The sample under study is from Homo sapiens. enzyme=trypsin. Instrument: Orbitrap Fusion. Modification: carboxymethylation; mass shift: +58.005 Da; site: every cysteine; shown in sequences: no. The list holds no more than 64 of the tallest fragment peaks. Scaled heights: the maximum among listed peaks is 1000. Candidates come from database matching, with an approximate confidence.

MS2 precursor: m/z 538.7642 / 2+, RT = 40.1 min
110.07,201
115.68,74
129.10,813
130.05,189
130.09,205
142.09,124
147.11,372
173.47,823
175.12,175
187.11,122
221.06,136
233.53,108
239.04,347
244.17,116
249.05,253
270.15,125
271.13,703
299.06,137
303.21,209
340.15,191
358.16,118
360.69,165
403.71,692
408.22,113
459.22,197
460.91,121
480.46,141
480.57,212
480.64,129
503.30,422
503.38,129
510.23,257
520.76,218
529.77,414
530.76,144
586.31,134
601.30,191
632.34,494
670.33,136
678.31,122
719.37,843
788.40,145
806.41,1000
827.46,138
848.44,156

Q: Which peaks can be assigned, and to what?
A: 147.11 y1, 303.21 y2, 503.30 y4, 632.34 y5, 719.37 y6, 806.41 y7, 403.71 y7^2, 142.09 b1, 271.13 b2, 358.16 b3, 129.10 y1-H2O, 130.09 y1-NH3, 788.40 y7-H2O, 459.22 y8-H2O^2, 340.15 b3-H2O, 529.77 prec-H2O^2

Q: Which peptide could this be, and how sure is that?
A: [Formyl]-LESSEAERK
Probability correct: 90%

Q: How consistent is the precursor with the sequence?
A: The calculated m/z is 538.7646, so the error is -0.7 ppm.

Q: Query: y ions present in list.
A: y1, y2, y4, y5, y6 and y7.

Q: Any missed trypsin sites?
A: Count: 1. Location: after R8.

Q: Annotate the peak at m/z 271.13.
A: m/z 271.13 is labelled b2, which refers to the first 2 residues (LE), charge 1+.